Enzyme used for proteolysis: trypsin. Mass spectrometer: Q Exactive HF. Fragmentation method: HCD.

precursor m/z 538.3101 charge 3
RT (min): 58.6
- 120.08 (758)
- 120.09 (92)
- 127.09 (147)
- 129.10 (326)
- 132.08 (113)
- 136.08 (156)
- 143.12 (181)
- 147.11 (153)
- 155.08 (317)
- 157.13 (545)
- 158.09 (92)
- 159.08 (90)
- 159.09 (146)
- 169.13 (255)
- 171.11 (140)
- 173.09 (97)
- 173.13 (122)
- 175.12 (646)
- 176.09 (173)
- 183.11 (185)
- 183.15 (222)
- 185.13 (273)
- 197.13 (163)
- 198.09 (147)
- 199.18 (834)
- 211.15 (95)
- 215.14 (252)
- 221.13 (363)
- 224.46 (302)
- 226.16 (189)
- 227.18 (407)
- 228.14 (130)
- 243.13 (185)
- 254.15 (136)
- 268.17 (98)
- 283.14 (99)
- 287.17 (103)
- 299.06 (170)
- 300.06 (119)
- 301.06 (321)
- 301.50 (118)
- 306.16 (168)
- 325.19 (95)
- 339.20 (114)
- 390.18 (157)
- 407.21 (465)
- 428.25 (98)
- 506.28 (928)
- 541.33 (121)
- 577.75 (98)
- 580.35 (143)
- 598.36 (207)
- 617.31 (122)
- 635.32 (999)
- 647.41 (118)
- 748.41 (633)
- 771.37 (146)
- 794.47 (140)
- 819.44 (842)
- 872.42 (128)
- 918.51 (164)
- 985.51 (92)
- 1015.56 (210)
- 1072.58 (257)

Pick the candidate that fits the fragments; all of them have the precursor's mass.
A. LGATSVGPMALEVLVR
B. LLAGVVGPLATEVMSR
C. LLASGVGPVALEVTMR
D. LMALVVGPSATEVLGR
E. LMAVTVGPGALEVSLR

Pick C, LLASGVGPVALEVTMR. Ion types: b and y; matched: 2 for A, 2 for B, 13 for C, 2 for D and 1 for E.

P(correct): 99%
Fragment assignments:
* 175.12 = y1
* 306.16 = y2
* 407.21 = y3
* 506.28 = y4
* 635.32 = y5
* 748.41 = y6
* 819.44 = y7
* 918.51 = y8
* 1015.56 = y9
* 1072.58 = y10
* 227.18 = b2
* 541.33 = b6
* 598.36 = b7
* 158.09 = y1-NH3
* 390.18 = y3-NH3
* 617.31 = y5-H2O
* 580.35 = b7-H2O
* 199.18 = a2
* 127.09 = GP-CO internal
* 143.12 = VA-CO internal
* 155.08 = GP internal
* 157.13 = LA-CO internal
* 159.08 = AS internal
* 169.13 = PV-CO internal
* 171.11 = VA internal
* 185.13 = LA internal
* 197.13 = PV internal
* 215.14 = LE-CO internal
* 243.13 = LE internal
* 268.17 = PVA internal
* 325.19 = GPVA internal